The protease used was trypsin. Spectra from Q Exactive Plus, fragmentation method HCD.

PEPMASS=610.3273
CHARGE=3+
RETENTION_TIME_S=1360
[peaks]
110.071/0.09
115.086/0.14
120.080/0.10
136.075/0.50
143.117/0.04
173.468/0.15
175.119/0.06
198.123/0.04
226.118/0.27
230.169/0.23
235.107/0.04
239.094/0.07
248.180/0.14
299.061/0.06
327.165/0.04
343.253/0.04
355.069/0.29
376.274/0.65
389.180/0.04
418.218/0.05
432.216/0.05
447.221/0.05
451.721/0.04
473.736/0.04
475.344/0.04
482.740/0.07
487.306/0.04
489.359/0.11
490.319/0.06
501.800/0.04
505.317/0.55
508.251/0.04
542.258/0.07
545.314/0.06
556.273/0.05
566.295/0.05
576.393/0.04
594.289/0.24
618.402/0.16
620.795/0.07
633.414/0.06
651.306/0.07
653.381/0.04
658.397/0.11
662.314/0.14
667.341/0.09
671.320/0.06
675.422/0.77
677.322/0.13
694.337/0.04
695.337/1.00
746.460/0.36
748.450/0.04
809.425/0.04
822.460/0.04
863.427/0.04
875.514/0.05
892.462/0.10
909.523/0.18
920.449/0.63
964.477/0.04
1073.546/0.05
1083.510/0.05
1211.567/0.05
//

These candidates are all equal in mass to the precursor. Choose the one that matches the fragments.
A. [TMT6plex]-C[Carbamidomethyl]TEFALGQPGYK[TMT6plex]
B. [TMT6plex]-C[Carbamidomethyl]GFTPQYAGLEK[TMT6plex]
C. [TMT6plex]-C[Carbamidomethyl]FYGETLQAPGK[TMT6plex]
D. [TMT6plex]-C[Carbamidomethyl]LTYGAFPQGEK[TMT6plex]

[TMT6plex]-C[Carbamidomethyl]GFTPQYAGLEK[TMT6plex], choice B. The matched b and y ions number 1 for A, 12 for B, 1 for C and 2 for D.

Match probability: 0.99
Fragment matches: y1 at 376.274, y2 at 505.317, y3 at 618.402, y4 at 675.422, y5 at 746.460, y6 at 909.523, b2 at 447.221, b3 at 594.289, b4 at 695.337, b6 at 920.449, b7 at 1083.510, b9 at 1211.567, y2-H2O at 487.306, y4-NH3 at 658.397, b4-H2O at 677.322, a3 at 566.295, a4 at 667.341, internal-PQ-CO at 198.123, internal-PQ at 226.118, internal-YA at 235.107, internal-TPQ at 327.165, internal-PQY at 389.180, F immonium at 120.080, Y immonium at 136.075, whole tag at 230.169